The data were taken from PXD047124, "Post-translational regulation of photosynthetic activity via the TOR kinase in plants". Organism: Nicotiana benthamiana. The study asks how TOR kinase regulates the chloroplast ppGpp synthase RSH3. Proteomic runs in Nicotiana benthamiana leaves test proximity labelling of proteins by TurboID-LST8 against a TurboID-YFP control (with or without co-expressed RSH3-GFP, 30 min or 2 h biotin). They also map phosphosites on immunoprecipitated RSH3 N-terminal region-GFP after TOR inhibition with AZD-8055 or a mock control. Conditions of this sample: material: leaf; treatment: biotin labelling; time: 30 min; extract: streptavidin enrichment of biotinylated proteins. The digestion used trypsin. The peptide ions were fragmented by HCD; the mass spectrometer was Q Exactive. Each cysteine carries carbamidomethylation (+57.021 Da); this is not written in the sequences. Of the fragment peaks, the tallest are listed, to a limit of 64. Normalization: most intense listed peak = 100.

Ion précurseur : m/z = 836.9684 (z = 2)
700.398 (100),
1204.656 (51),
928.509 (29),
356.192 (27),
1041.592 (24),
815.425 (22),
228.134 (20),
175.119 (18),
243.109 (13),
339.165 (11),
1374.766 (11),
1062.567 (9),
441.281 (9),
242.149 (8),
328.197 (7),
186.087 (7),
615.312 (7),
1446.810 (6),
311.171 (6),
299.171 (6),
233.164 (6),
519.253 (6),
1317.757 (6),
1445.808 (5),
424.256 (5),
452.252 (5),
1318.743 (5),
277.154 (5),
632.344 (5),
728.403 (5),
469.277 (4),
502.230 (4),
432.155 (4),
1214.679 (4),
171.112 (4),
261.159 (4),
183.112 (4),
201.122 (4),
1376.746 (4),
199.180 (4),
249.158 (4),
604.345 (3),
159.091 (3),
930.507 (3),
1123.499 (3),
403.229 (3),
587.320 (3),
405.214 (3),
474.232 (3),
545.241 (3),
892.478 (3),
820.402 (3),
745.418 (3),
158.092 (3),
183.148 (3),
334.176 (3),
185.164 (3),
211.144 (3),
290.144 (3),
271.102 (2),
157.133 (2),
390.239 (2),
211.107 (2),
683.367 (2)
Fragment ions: y1 +R 175.119, y2 +D 290.144, y3 +L 403.229, y6 +PSI 700.398, y7 +D 815.425, y8 +L 928.509, y9 +L 1041.592, y10 +Y 1204.656, y12 +GI 1374.766, y13 +A 1445.808, b2 +IN 228.134, b3 +A 299.171, b4 +G 356.192, b5 +I 469.277, b6 +Y 632.344, b7 +L 745.418, y1-NH3 158.092, y6-NH3 683.367, b2-NH3 211.107, b4-NH3 339.165, b5-NH3 452.252, b6-NH3 615.312, b7-NH3 728.403, a4 328.197, a5 441.281, a6 604.345, int. GI 171.112, int. SI-H2O 183.112, int. NA 186.087, int. SI 201.122, int. AGI 242.149, int. NAG 243.109, int. IY-CO 249.158, int. IY 277.154, int. GIY 334.176, int. IYL 390.239, int. AGIY 405.214, y13 isotope 1446.810
Interpretation: INAGIYLLDPSILDR 0.98
Modifications: none | Chemical formula: C76H125N19O23 | Calculated monoisotopic mass: 1671.9196 Da | Share of listed intensity explained: 81% | Bonds covered: 11 of 14 | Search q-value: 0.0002 | Measured neutral mass: 1671.922 Da